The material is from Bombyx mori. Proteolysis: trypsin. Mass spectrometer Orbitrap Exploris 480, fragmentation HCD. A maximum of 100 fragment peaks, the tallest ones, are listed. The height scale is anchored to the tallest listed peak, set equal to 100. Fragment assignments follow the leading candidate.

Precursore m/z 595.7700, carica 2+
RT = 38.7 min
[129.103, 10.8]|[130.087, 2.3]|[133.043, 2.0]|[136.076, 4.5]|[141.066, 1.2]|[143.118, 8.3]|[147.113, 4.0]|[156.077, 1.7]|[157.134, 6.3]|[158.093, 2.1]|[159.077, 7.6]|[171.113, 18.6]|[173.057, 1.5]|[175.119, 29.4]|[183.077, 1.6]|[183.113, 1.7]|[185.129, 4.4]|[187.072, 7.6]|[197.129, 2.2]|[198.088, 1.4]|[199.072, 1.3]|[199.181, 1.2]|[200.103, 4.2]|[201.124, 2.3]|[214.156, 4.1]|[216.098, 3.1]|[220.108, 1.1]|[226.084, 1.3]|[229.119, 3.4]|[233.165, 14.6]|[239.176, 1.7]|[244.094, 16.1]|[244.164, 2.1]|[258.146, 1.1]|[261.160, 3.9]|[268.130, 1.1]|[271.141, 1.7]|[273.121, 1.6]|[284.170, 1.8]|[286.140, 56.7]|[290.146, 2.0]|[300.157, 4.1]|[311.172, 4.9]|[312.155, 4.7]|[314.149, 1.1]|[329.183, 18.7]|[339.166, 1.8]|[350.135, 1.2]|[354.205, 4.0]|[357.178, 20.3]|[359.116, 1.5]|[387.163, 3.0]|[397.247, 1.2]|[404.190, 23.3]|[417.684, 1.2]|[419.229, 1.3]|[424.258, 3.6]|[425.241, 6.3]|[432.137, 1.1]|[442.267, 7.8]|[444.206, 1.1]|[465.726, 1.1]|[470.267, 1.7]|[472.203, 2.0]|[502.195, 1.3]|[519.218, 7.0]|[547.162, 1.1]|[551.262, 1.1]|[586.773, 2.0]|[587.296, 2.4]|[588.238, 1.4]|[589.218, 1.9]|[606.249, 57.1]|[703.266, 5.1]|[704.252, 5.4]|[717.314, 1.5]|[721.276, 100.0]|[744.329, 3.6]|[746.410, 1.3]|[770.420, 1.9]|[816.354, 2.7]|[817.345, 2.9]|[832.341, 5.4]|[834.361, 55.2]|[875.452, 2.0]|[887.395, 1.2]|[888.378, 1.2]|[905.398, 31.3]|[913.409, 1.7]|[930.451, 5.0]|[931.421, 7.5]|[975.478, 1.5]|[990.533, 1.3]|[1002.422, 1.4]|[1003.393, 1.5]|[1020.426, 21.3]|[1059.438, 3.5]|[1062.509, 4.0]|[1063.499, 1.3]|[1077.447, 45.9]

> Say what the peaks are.
| m/z | ion |
|---|---|
| 175.119 | y1+ |
| 290.146 | y2+ |
| 404.190 | y3+ |
| 519.218 | y4+ |
| 606.249 | y5+ |
| 721.276 | y6+ |
| 834.361 | y7+ |
| 417.684 | y7++ |
| 905.398 | y8+ |
| 1020.426 | y9+ |
| 1077.447 | y10+ |
| 171.113 | b2+ |
| 286.140 | b3+ |
| 357.178 | b4+ |
| 470.267 | b5+ |
| 158.093 | y1-NH3+ |
| 273.121 | y2-NH3+ |
| 387.163 | y3-NH3+ |
| 502.195 | y4-NH3+ |
| 588.238 | y5-H2O+ |
| 589.218 | y5-NH3+ |
| 703.266 | y6-H2O+ |
| 704.252 | y6-NH3+ |
| 816.354 | y7-H2O+ |
| 887.395 | y8-H2O+ |
| 888.378 | y8-NH3+ |
| 1002.422 | y9-H2O+ |
| 1003.393 | y9-NH3+ |
| 1059.438 | y10-H2O+ |
| 268.130 | b3-H2O+ |
| 339.166 | b4-H2O+ |
| 143.118 | a2+ |
| 258.146 | a3+ |
| 329.183 | a4+ |
| 442.267 | a5+ |
| 157.134 | int(AL-CO) |
| 159.077 | int(DA-CO) |
| 173.057 | int(GD) |
| 185.129 | int(AL) |
| 187.072 | int(DA) |
| 201.124 | int(LD-CO) |
| 229.119 | int(LD) |
| 244.094 | int(GDA) |
| 300.157 | int(DAL) |
| 432.137 | int(DSDN) |

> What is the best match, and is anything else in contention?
{"LGDALDSDNDR": "high"}

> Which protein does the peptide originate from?
BmLSP-T (BmLSP-T, Q75RW3), residues 129 to 139 (other genes whose proteins hold it: 1).